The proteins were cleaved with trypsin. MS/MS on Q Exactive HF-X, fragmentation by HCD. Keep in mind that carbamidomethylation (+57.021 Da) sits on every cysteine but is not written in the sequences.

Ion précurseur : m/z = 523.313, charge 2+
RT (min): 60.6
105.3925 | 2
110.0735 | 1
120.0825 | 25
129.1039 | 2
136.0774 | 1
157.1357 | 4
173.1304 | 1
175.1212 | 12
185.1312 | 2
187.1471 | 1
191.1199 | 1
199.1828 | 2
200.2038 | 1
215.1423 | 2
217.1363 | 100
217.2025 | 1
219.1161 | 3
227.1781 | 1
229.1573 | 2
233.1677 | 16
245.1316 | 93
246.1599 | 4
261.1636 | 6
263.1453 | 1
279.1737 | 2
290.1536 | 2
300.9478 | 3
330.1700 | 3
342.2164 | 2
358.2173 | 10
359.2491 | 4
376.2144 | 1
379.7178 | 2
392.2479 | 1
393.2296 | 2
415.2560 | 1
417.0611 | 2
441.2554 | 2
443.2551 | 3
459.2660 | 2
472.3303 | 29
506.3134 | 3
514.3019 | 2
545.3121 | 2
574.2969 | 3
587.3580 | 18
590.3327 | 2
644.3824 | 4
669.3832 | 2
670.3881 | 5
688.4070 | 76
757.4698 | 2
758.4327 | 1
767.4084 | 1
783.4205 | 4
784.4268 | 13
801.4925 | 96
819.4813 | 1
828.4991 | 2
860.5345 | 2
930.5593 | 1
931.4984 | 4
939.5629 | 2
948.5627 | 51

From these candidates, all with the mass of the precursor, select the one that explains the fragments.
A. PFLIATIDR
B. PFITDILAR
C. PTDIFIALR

B, that is, PFITDILAR. Tally of matched b and y ions: 6 for A, 11 for B and 4 for C.

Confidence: 99%
Identified fragments: a2 = 217.1363, y7 = 801.4925, b2 = 245.1316, y6 = 688.4070, y8 = 948.5627, y4 = 472.3303, imm(F) = 120.0825, y5 = 587.3580, int. FI-CO = 233.1677, y1 = 175.1212, b3 = 358.2173, int. FI = 261.1636, int. LA-CO = 157.1357, y2 = 246.1599, b5 = 574.2969, int. ITD = 330.1700, int. ITDI = 443.2551, y3-NH3 = 342.2164, prec-H2O++ = 514.3019, b4 = 459.2660, int. LA = 185.1312, int. IT = 215.1423, int. IL-CO = 199.1828, b4-H2O = 441.2554, y8-H2O = 930.5593, int. IL = 227.1781, int. IT-CO = 187.1471, y7-H2O++ = 392.2479